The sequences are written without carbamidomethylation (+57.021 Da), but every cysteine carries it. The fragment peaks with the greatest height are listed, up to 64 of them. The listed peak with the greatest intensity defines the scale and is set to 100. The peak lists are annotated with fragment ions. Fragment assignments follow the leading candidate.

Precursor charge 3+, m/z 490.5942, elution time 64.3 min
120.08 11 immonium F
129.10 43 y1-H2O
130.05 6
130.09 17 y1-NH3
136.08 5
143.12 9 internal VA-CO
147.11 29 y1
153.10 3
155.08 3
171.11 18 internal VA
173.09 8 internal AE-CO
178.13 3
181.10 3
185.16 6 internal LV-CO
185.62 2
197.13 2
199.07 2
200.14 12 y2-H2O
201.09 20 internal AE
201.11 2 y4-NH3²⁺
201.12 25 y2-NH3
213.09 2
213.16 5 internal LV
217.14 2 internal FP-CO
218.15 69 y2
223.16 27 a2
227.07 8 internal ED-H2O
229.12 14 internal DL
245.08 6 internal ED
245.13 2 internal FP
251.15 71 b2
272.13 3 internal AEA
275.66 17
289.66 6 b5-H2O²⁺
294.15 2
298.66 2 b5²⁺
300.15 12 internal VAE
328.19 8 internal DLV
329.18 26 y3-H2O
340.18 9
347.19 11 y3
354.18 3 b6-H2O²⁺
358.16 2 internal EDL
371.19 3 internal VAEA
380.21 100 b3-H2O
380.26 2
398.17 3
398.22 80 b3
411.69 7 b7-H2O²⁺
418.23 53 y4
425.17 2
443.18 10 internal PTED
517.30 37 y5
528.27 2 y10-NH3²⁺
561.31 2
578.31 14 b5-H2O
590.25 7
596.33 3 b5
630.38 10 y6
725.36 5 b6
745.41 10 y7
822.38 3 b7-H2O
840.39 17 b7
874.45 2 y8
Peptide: HLFPTEDLVAEAK
P(correct): 99%
Chemical formula: C67H104N16O21 | Calculated mass: 1468.7562 Da | Mass error: +3.1 ppm | Backbone bonds with an ion: 10 of 12 | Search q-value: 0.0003 | Protein: Ornithine carbamoyltransferase, catabolic (arcB, Q73P70) | Species: Treponema denticola | Precursor neutral mass: 1468.761 Da | Order not shown by the fragments: H1-L2, P4-T5

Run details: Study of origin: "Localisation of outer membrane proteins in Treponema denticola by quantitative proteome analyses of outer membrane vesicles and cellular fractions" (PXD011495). The sample was obtained from Treponema denticola ATCC 35405. The peptides come from proteins digested with trypsin. Acquisition: HCD on Q Exactive.